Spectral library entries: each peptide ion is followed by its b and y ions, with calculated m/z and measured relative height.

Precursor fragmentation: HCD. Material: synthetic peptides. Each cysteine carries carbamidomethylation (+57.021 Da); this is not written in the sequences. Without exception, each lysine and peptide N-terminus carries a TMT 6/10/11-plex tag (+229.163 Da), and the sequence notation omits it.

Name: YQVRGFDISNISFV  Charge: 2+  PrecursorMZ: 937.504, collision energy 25
m=265.155 i=10 y2,
m=352.187 i=7 y3,
m=393.234 i=8 b1,
m=521.292 i=6 b2,
m=548.293 i=54 b7(2+),
m=604.835 i=9 b8(2+),
m=620.361 i=5 b3,
m=648.351 i=3 b9(2+),
m=705.372 i=49 b10(2+),
m=761.914 i=98 b11(2+),
m=776.462 i=4 b4,
m=779.430 i=10 y7,
m=805.430 i=100 b12(2+),
m=878.965 i=82 b13(2+),
m=980.552 i=3 b6,
m=1095.578 i=23 b7,
m=1295.695 i=4 b9,
m=1409.737 i=3 b10,
m=1522.822 i=7 b11,
m=1609.854 i=5 b12

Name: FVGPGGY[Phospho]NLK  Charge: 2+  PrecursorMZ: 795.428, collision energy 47
m=376.276 i=45 y1,
m=377.239 i=100 b1,
m=476.307 i=24 b2,
m=489.360 i=14 y2,
m=533.328 i=18 b3,
m=603.403 i=8 y3,
m=687.403 i=3 b5,
m=744.424 i=4 b6,
m=960.475 i=2 y6,
m=987.454 i=2 b7

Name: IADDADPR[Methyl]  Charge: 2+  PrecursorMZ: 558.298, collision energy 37
m=189.135 i=11 y1,
m=286.187 i=100 y2,
m=343.254 i=7 b1,
m=414.291 i=3 b2,
m=529.318 i=5 b3,
m=644.345 i=7 b4,
m=715.382 i=3 b5,
m=830.409 i=33 b6

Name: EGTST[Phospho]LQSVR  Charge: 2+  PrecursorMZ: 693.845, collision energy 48
m=175.119 i=100 y1,
m=274.187 i=15 y2,
m=359.213 i=27 b1,
m=361.219 i=13 y3,
m=416.234 i=18 b2,
m=489.278 i=26 y4,
m=517.282 i=34 b3,
m=602.362 i=11 y5,
m=604.314 i=10 b4

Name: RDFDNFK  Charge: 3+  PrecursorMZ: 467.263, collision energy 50
m=193.639 i=39 b1(2+),
m=251.153 i=91 b2(2+),
m=324.687 i=6 b3(2+),
m=376.276 i=100 y1,
m=382.200 i=58 b4(2+),
m=386.271 i=16 b1,
m=439.222 i=7 b5(2+),
m=501.298 i=12 b2,
m=523.344 i=20 y2,
m=637.387 i=8 y3,
m=648.367 i=12 b3,
m=763.394 i=21 b4,
m=877.437 i=4 b5

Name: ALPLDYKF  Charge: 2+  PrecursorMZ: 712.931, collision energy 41
m=301.207 i=100 b1,
m=414.291 i=53 b2,
m=511.344 i=4 b3,
m=523.344 i=17 y2,
m=624.428 i=6 b4,
m=686.407 i=35 y3,
m=739.455 i=26 b5,
m=801.434 i=16 y4,
m=902.518 i=5 b6,
m=914.518 i=5 y5,
m=1011.571 i=39 y6,
m=1124.655 i=7 y7

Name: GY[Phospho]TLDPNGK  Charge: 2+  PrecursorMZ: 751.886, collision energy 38
m=287.192 i=7 b1,
m=376.276 i=29 y1,
m=433.297 i=28 y2,
m=530.221 i=8 b2,
m=547.340 i=3 y3,
m=631.269 i=5 b3,
m=644.393 i=87 y4,
m=744.353 i=8 b4,
m=759.420 i=6 y5,
m=859.380 i=100 b5,
m=1127.497 i=3 b8

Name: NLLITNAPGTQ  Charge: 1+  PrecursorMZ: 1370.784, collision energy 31
m=248.124 i=2 y2,
m=344.213 i=21 b1,
m=402.198 i=27 y4,
m=457.297 i=47 b2,
m=473.235 i=7 y5,
m=570.381 i=100 b3,
m=683.465 i=87 b4,
m=784.513 i=42 b5,
m=898.556 i=76 b6,
m=969.593 i=98 b7,
m=1123.667 i=3 b9,
m=1224.715 i=4 b10

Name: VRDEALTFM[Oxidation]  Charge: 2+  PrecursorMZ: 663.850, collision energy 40
m=166.053 i=100 y1,
m=313.122 i=43 y2,
m=329.239 i=24 b1,
m=365.208 i=63 b4(2+),
m=400.727 i=48 b5(2+),
m=457.269 i=51 b6(2+),
m=485.340 i=9 b2,
m=507.793 i=45 b7(2+),
m=581.327 i=14 b8(2+),
m=600.367 i=44 b3,
m=729.409 i=27 b4,
m=800.446 i=32 b5,
m=913.530 i=26 b6,
m=1014.578 i=17 b7

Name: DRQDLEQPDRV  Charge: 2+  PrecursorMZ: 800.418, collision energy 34
m=274.187 i=100 y2,
m=345.197 i=26 b1,
m=486.267 i=12 y4,
m=501.298 i=15 b2,
m=557.788 i=22 b7(2+),
m=614.326 i=44 y5,
m=628.323 i=80 y10(2+),
m=663.828 i=35 b9(2+),
m=741.879 i=74 b10(2+),
m=743.368 i=9 y6,
m=744.384 i=69 b4,
m=856.452 i=59 y7,
m=857.468 i=22 b5,
m=971.479 i=9 y8,
m=986.510 i=32 b6,
m=1099.538 i=11 y9,
m=1114.569 i=20 b7,
m=1326.649 i=45 b9

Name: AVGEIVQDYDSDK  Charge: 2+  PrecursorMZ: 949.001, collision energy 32
m=301.207 i=60 b1,
m=376.276 i=100 y1,
m=400.276 i=45 b2,
m=457.297 i=15 b3,
m=491.303 i=9 y2,
m=578.335 i=74 y3,
m=586.340 i=75 b4,
m=693.362 i=15 y4,
m=699.424 i=55 b5,
m=798.492 i=39 b6,
m=856.425 i=48 y5,
m=926.551 i=17 b7,
m=971.452 i=22 y6,
m=1041.578 i=38 b8,
m=1099.510 i=22 y7,
m=1198.579 i=26 y8,
m=1204.641 i=5 b9,
m=1311.663 i=12 y9,
m=1319.668 i=23 b10,
m=1406.700 i=2 b11,
m=1440.706 i=4 y10,
m=1497.727 i=20 y11,
m=1521.727 i=20 b12,
m=1596.795 i=11 y12

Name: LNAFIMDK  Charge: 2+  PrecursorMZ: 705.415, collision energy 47
m=343.254 i=67 b1,
m=376.276 i=100 y1,
m=457.297 i=100 b2,
m=491.303 i=20 y2,
m=528.334 i=84 b3,
m=622.343 i=28 y3,
m=675.403 i=58 b4,
m=735.427 i=12 y4,
m=788.487 i=13 b5,
m=882.496 i=6 y5,
m=919.527 i=2 b6,
m=953.533 i=3 y6,
m=1034.554 i=5 b7,
m=1067.576 i=2 y7

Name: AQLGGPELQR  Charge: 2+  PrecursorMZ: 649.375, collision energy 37
m=175.119 i=90 y1,
m=301.207 i=65 b1,
m=303.178 i=11 y2,
m=321.682 i=1 y5(2+),
m=416.262 i=54 y3,
m=429.266 i=88 b2,
m=542.350 i=39 b3,
m=545.304 i=2 y4,
m=599.371 i=41 b4,
m=642.357 i=14 y5,
m=656.393 i=100 b5,
m=699.378 i=17 y6,
m=753.446 i=4 b6,
m=756.400 i=62 y7,
m=869.484 i=37 y8,
m=882.488 i=100 b7,
m=995.572 i=27 b8,
m=997.543 i=39 y9,
m=1123.631 i=24 b9